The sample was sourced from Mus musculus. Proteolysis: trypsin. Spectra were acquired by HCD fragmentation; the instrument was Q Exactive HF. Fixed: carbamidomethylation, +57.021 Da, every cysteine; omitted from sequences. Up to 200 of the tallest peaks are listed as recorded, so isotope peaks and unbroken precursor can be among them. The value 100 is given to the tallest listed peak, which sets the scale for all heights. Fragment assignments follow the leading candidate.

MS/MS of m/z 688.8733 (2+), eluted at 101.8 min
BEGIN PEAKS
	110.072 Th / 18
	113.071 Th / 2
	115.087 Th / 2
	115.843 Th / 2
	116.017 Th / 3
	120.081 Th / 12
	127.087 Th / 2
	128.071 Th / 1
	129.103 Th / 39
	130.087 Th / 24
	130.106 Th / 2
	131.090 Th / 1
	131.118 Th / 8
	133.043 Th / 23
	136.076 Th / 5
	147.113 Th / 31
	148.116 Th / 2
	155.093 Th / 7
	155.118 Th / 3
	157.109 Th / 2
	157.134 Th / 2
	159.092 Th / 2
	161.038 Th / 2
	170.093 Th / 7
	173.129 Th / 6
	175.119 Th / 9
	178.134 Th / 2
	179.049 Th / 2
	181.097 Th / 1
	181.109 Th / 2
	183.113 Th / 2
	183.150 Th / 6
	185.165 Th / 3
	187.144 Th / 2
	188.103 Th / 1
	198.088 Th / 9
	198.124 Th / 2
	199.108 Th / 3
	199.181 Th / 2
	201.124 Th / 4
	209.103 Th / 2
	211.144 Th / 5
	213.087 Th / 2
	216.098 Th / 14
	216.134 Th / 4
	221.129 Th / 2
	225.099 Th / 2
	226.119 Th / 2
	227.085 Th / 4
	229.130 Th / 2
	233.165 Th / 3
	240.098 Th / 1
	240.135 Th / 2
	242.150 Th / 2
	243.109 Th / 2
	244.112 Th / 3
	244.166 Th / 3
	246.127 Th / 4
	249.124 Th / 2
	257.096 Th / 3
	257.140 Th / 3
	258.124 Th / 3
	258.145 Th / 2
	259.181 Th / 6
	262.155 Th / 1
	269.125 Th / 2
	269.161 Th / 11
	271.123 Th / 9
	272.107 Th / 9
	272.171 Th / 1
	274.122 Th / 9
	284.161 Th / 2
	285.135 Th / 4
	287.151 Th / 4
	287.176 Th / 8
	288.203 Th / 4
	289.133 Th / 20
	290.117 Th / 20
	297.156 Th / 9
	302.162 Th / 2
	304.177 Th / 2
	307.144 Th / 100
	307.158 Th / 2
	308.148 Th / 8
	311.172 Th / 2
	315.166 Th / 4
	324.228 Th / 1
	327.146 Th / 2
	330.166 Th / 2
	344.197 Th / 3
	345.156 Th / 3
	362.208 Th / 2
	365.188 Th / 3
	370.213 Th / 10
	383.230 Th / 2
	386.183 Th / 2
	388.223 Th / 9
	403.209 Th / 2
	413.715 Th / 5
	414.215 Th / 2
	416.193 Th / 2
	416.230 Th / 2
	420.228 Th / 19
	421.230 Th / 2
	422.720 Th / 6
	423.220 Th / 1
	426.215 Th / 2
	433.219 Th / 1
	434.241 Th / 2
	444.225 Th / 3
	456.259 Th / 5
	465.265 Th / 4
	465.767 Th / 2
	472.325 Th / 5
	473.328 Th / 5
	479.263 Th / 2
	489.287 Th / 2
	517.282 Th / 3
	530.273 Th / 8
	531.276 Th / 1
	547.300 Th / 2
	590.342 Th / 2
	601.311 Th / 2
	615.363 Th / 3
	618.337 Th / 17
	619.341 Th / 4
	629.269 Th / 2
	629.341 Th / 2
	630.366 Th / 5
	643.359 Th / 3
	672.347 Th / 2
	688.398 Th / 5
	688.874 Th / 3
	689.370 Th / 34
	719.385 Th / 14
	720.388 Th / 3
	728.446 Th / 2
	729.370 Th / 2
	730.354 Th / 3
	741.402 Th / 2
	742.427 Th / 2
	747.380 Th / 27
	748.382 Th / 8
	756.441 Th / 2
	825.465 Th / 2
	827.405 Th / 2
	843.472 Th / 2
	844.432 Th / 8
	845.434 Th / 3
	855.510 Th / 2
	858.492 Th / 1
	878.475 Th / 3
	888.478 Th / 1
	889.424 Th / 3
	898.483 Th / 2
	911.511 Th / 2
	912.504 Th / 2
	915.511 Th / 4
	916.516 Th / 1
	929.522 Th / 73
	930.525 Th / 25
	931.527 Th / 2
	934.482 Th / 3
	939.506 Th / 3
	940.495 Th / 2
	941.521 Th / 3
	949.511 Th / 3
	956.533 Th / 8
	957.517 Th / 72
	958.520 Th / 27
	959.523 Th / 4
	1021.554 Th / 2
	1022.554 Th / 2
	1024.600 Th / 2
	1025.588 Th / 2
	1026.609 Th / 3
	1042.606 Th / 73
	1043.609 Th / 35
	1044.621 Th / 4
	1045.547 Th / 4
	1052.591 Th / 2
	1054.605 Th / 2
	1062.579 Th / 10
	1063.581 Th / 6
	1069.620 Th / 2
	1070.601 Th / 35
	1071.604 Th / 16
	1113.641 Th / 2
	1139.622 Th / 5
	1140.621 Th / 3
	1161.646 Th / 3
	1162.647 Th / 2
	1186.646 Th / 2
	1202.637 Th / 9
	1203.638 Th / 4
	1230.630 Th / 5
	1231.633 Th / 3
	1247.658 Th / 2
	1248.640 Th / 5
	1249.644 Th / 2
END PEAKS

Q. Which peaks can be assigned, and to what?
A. 147.11 y1 +K, 307.14 y2 +C, 420.23 y3 +I, 630.37 y5 +PI, 915.51 y7 +RE, 1062.58 y8 +F, 1161.65 y9 +V, 216.10 b3 +GGT, 315.17 b4 +V, 618.34 b6 +FR, 747.38 b7 +E, 844.43 b8 +P, 422.72 b8++, 957.52 b9 +I, 479.26 b9++, 1070.60 b10 +I, 1230.63 b11 +C, 129.10 y1-H2O, 130.09 y1-NH3, 289.13 y2-H2O, 290.12 y2-NH3, 741.40 y6-H2O, 898.48 y7-NH3, 1045.55 y8-NH3, 198.09 b3-H2O, 297.16 b4-H2O, 444.23 b5-H2O, 601.31 b6-NH3, 729.37 b7-H2O, 730.35 b7-NH3, 365.19 b7-H2O++, 827.41 b8-NH3, 413.72 b8-H2O++, 939.51 b9-H2O, 940.50 b9-NH3, 1052.59 b10-H2O, 188.10 a3, 590.34 a6, 719.39 a7, 929.52 a9, 1042.61 a10, 1202.64 a11, 688.87 precursor++, 173.13 int TV-CO, 183.11 int TV-H2O, 183.15 int PI-CO, 201.12 int TV, 211.14 int PI, 240.14 int GTV-H2O, 246.13 int IC-CO, 258.15 int GTV, 274.12 int IC, 304.18 int FR, 324.23 int PII, 433.22 int FRE, 530.27 int FREP, 120.08 imm(F), 133.04 imm(C(cam)), 130.11 y1-H2O isotope, 131.09 y1-NH3 isotope, 148.12 y1 isotope, 308.15 y2 isotope, 414.22 b8-H2O++ isotope, 421.23 y3 isotope, 423.22 b8++ isotope, 531.28 int FREP isotope, 619.34 b6 isotope, 720.39 a7 isotope, 748.38 b7 isotope, 845.43 b8 isotope, 916.52 y7 isotope, 930.53 a9 isotope, 931.53 a9 2nd isotope, 958.52 b9 isotope, 959.52 b9 2nd isotope, 1043.61 a10 isotope, 1044.62 a10 2nd isotope, 1063.58 y8 isotope, 1071.60 b10 isotope, 1162.65 y9 isotope, 1203.64 a11 isotope, 1231.63 b11 isotope

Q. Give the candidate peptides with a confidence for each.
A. GGTVFREPIICK
Confidence: 99%
Not ruled out: none

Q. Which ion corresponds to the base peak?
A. The annotation at m/z 307.144 is y2, which stands for the last 2 residues (CK), charge 1+.

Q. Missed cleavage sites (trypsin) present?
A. Total missed: 1 (after R6).